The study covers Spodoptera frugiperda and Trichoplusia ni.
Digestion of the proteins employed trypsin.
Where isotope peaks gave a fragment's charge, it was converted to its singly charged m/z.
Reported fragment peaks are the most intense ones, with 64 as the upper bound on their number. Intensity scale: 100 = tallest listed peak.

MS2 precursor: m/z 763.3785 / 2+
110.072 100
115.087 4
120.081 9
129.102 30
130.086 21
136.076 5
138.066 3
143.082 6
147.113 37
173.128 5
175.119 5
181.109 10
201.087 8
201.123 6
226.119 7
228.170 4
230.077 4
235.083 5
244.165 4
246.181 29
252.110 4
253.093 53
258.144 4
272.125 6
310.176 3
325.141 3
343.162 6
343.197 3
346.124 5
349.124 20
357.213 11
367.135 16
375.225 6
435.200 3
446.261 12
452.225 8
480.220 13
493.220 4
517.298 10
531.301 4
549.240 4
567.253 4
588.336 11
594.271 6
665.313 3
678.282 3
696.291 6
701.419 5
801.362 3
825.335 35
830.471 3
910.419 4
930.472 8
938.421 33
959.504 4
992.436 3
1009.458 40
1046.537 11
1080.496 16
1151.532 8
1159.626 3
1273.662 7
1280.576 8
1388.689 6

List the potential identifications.
HDNLSEEIAAAEVK (99%)

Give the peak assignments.
- imm. H, 110.072
- internal-AA-CO, 115.087
- y1-H2O, 129.102
- y1-NH3, 130.086
- internal-AA, 143.082
- y1, 147.113
- internal-LS-CO, 173.128
- internal-AE, 201.087
- internal-LS, 201.123
- y2-H2O, 228.170
- internal-DN, 230.077
- b2-H2O, 235.083
- y2, 246.181
- b2, 253.093
- internal-AAE, 272.125
- internal-DNL, 343.162
- internal-SEE, 346.124
- b3-H2O, 349.124
- y3-H2O, 357.213
- b3, 367.135
- y3, 375.225
- y4, 446.261
- a4, 452.225
- b4, 480.220
- y5, 517.298
- b5-H2O, 549.240
- b5, 567.253
- y6, 588.336
- b6-H2O, 678.282
- b6, 696.291
- y7, 701.419
- b7, 825.335
- b8, 938.421
- y9, 959.504
- b9-NH3, 992.436
- b9, 1009.458
- y10, 1046.537
- b10, 1080.496
- b11, 1151.532
- y11, 1159.626
- y12, 1273.662
- b12, 1280.576
- y13, 1388.689

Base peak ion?
m/z 110.072 is identified as imm. H, representing the immonium ion of histidine.

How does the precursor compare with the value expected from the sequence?
The expected m/z is 763.3783, making the error +0.3 ppm.